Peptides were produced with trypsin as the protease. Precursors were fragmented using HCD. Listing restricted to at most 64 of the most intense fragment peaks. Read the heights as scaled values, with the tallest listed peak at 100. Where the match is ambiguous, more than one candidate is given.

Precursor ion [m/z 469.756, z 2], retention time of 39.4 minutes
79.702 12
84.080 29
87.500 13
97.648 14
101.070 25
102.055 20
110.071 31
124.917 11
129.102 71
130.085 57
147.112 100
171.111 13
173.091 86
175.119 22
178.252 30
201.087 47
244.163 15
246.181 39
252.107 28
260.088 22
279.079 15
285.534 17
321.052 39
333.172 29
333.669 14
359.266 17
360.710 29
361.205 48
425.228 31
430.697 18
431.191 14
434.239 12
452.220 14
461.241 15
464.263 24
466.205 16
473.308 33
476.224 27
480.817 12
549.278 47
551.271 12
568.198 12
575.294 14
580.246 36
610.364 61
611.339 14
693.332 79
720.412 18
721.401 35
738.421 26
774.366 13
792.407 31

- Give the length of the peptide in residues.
  The peptide has 8 residues.

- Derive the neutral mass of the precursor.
  Using (m/z − 1.00728) × 2, the mass is 937.497 Da.

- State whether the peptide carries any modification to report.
  Modifications to report: none.

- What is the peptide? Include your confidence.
  AEQHNLVK
Match confidence: confident

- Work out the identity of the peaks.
  147.11,y1 +K
246.18,y2 +V
359.27,y3 +L
473.31,y4 +N
610.36,y5 +H
738.42,y6 +Q
434.24,y7++ +E
201.09,b2 +AE
466.21,b4 +QH
580.25,b5 +N
693.33,b6 +L
792.41,b7 +V
129.10,y1-H2O
130.09,y1-NH3
721.40,y6-NH3
361.21,y6-NH3++
425.23,y7-H2O++
173.09,a2
461.24,precursor-NH3++
252.11,int(HN)
464.26,int(HNLV)
84.08,imm(K-NH3)
101.07,imm(Q)
102.06,imm(E)
110.07,imm(H)

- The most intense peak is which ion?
  The peak at m/z 147.112 comes from y1, that is, the last residue (K), charge 1+.

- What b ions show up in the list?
  b2, b4, b5, b6 and b7.

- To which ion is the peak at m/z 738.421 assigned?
  The identity of the m/z 738.421 peak is y6: the last 6 residues (QHNLVK), charge 1+.